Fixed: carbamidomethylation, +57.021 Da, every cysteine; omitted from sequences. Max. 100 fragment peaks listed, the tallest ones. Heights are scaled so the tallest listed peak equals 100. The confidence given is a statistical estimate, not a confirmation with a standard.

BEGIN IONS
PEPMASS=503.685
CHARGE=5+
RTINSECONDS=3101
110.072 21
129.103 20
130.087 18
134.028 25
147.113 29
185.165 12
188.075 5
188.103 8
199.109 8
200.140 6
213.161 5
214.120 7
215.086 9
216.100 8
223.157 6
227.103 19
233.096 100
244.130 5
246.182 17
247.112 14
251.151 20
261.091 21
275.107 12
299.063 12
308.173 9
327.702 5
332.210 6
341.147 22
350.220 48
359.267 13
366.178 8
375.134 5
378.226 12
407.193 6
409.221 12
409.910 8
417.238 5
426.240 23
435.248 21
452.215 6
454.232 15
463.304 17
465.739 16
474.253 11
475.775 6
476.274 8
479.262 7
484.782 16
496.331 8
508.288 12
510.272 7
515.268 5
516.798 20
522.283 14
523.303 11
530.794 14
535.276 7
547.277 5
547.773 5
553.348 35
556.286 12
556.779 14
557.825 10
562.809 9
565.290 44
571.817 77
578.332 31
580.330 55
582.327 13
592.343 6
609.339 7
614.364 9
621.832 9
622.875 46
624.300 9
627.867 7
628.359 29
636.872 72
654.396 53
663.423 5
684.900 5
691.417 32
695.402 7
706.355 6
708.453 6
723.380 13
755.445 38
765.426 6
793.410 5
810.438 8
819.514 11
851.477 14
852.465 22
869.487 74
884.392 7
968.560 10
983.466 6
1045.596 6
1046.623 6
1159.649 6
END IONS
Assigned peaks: b10-17^2+ = 571.817 | y8 = 869.487 | b11^2+ = 636.872 | b10^2+ = 580.330 | y6 = 654.396 | b3 = 350.220 | y7 = 755.445 | y5 = 553.348 | b6 = 691.417 | b5 = 578.332 | y1 = 147.113 | b11-17^2+ = 628.359 | y8-18^2+ = 426.240 | y8-17 = 852.465 | internal-PEN = 341.147 | imm H = 110.072 | y8^2+ = 435.248 | y1-18 = 129.103 | internal-LH = 251.151 | internal-PE = 227.103 | y1-17 = 130.087 | y2 = 246.182 | b4 = 463.304 | y9^2+ = 484.782 | internal-PENI = 454.232 | y8-18 = 851.477 | y3 = 359.267 | internal-TGHL = 409.221 | y7^2+ = 378.226 | a2 = 185.165 | y10-17^2+ = 556.286 | b7 = 819.514 | b9^2+ = 523.303 | y9 = 968.560 | internal-GHL = 308.173 | y9-18^2+ isotope = 476.274 | internal-PE-28 = 199.109 | internal-HLD = 366.178 | y4 = 496.331 | internal-NT = 216.100 | internal-NT-28 = 188.103 | internal-VN = 214.120 | b11-18^2+ = 627.867 | internal-LHLD = 479.262 | b3-18 = 332.210 | b10 = 1159.649 | internal-LH-28 = 223.157 | y9-18^2+ = 475.775 | b2 = 213.161 | a6 = 663.423 | y6^2+ = 327.702 | b12-17^2+ = 684.900
Likeliest peptide: VLHLDLKPENILCVNTTGHLVK as its M+1 isotope - probable
Modified residues: only the fixed ones
Formula: C112H189N31O32S
Share of listed intensity explained: 63%
Backbone bonds with an ion: 18 of 21
Protein's organism: Homo sapiens

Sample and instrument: Sample organism: Homo sapiens. Digestion: trypsin. Note that fragmentation was by HCD.